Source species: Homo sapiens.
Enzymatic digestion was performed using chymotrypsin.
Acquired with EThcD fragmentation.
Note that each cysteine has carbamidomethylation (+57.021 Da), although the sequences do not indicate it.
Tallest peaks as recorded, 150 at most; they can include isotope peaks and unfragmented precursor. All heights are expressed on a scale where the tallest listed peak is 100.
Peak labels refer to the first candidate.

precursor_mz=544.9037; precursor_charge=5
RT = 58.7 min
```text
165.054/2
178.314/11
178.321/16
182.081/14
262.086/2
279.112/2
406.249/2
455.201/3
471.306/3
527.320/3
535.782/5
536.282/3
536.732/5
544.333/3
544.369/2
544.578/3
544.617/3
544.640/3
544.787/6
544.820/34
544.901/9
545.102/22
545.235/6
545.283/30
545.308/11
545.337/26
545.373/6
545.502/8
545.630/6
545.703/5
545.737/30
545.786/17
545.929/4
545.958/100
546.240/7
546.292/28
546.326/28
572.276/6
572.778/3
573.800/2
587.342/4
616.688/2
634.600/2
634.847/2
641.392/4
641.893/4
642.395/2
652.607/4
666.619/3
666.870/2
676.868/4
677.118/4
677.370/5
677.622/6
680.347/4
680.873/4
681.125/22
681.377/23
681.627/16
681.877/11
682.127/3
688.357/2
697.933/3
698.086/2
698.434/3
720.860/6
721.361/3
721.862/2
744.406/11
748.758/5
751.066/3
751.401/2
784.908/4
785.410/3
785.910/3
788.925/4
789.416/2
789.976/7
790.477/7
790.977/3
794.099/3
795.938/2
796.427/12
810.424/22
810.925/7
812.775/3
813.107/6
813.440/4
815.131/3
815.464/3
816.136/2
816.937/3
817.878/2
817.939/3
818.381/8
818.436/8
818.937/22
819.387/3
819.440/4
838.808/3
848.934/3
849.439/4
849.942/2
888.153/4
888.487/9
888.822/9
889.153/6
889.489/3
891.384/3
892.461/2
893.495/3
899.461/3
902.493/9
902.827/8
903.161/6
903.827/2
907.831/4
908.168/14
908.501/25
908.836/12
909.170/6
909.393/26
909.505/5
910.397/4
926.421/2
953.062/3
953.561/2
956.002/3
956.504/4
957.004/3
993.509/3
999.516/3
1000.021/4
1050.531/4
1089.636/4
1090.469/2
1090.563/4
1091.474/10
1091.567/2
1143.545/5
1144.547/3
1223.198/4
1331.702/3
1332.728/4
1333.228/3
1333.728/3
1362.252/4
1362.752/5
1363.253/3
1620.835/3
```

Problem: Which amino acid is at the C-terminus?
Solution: L/I, that is, leucine or isoleucine.

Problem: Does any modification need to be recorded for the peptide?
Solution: Negative.

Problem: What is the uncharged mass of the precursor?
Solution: Result 2719.482 Da; calc: (m/z − 1.00728) × 5.

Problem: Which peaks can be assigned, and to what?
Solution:
b2: 262.09
c2: 279.11
z8(2+): 406.25
z5: 471.31
p(5+): 544.90
p(5+) iso1: 545.10
c10(2+): 572.28
c10(2+) iso1: 572.78
z12(2+): 641.39
z12(2+) iso1: 641.89
z12(2+) iso2: 642.40
p(4+): 680.87
z13(2+): 697.93
z13(2+) iso1: 698.43
c13(2+): 720.86
c13(2+) iso1: 721.36
c13(2+) iso2: 721.86
c20(3+): 751.07
c20(3+) iso1: 751.40
c14(2+): 784.91
c14(2+) iso1: 785.41
c14(2+) iso2: 785.91
z15(2+): 789.98
z15(2+) iso1: 790.48
z15(2+) iso2: 790.98
c22(3+): 812.78
c22(3+) iso1: 813.11
c22(3+) iso2: 813.44
z23(3+): 815.13
z23(3+) iso1: 815.46
c7: 818.38
c7 iso1: 819.39
c15(2+): 848.93
c15(2+) iso1: 849.44
c15(2+) iso2: 849.94
c17(2+): 956.00
c17(2+) iso1: 956.50
c17(2+) iso2: 957.00
c18(2+): 999.52
c18(2+) iso1: 1000.02
c10: 1143.55
c10 iso1: 1144.55

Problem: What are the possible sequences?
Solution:
1) TCTVTHTDLPSPLKQTISRPKGVAL, probability 0.99

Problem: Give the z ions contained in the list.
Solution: z5, z8, z12, z13, z15 and z23.

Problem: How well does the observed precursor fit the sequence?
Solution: Theory gives m/z 544.9011; the error is then +4.8 ppm.

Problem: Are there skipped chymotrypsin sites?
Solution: After L13; 1 in total.

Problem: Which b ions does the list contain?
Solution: b2.